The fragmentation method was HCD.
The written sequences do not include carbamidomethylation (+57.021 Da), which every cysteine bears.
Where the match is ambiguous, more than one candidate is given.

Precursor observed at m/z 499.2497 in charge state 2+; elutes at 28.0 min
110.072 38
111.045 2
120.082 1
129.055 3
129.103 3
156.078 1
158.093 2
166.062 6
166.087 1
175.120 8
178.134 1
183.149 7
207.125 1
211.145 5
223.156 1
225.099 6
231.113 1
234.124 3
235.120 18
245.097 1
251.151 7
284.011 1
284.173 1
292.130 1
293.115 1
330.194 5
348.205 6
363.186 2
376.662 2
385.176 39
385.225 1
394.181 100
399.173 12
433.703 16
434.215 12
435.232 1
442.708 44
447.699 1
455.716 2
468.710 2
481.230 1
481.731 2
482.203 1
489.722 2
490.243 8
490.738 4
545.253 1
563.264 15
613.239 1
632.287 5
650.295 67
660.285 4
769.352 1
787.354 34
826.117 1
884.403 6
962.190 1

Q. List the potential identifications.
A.
* LPHSEAGMR - secure

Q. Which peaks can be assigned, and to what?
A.
* 175.120 = y(1)
* 363.186 = y(3)
* 434.215 = y(4)
* 563.264 = y(5)
* 650.295 = y(6)
* 787.354 = y(7)
* 394.181 = y(7)^2
* 884.403 = y(8)
* 442.708 = y(8)^2
* 211.145 = b(2)
* 348.205 = b(3)
* 158.093 = y(1)-17
* 545.253 = y(5)-18
* 632.287 = y(6)-18
* 769.352 = y(7)-18
* 385.176 = y(7)-18^2
* 433.703 = y(8)-18^2
* 330.194 = b(3)-18
* 183.149 = a(2)
* 490.243 = prec-18^2
* 490.738 = prec-17^2
* 207.125 = PH-28 internal
* 225.099 = HS internal
* 235.120 = PH internal
* 110.072 = imm(H)

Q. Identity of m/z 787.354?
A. Assignment for m/z 787.354: y(7), i.e. the last 7 residues (HSEAGMR), charge 1+.

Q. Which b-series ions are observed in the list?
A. b2 and b3.

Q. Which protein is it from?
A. Mediator of RNA polymerase II transcription subunit 7 (MED7, O43513), residues 175 to 183.